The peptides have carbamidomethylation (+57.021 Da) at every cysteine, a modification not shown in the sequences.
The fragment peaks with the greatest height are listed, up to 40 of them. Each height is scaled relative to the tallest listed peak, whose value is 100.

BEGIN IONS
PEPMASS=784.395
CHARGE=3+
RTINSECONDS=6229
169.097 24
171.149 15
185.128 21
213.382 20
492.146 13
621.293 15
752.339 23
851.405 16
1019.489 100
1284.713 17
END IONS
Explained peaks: int(PA) = 169.097; a2 = 171.149; y7 = 621.293; y8 = 752.339; y9 = 851.405; y11 = 1019.489
Possible peptides:
  VVDTVFAEADVSVPAVMSSSAGGR: 60%
Neutral mass: 2350.163 Da

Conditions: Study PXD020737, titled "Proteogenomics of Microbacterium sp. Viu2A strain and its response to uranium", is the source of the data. This one is from Microbacterium sp. Experimental condition: strain: Viu2A. Proteolysis was carried out with trypsin. MS used: Q Exactive HF.